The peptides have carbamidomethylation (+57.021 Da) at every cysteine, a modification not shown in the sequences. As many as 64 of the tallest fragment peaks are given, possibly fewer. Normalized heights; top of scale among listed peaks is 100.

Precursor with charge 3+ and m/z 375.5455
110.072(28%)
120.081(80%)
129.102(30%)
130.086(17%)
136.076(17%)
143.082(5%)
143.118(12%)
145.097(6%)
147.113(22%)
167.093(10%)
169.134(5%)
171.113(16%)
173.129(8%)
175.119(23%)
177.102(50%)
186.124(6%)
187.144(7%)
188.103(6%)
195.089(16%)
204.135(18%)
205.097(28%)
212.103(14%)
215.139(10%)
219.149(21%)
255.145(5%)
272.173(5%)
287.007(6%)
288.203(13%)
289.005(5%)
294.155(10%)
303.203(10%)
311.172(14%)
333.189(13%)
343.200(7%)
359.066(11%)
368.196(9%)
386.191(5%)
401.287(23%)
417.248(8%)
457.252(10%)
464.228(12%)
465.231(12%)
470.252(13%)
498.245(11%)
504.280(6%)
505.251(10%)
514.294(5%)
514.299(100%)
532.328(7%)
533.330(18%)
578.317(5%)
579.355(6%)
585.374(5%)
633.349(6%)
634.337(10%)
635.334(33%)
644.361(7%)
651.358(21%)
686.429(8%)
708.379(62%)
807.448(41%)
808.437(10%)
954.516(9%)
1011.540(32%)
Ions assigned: 147.113 [y1], 204.135 [y2], 303.203 [y3], 514.299 [y5], 651.358 [y6], 807.448 [y8], 954.516 [y9], 1011.540 [y10], 171.113 [b2], 417.248 [b4], 708.379 [b7], 129.102 [y1-H2O], 130.086 [y1-NH3], 186.124 [y2-H2O], 634.337 [y6-NH3], 143.118 [a2], 167.093 [internal-GH-CO], 177.102 [internal-GF-CO], 195.089 [internal-GH], 205.097 [internal-GF], 212.103 [internal-PN], 294.155 [internal-VGH], 311.172 [internal-PNV], 368.196 [internal-PNVG], 110.072 [H immonium], 120.081 [F immonium]
Putative peptide: IGFVGHPNVGK (high, 99%)
Modified residues: none
Molecular formula: C52H81N15O13
Share of listed intensity explained: 64%
Bond coverage: 10 of 10
Protein match: Guanine nucleotide-binding protein-like 1 (Tb07.8P12.880, Q57TZ6)
Order not shown by the fragments: none

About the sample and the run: Organism: Trypanosoma brucei. Enzyme: trypsin. Tandem mass spectra were obtained on Q Exactive. Processing: isotope clusters collapsed and converted to charge 1; other peaks left as measured.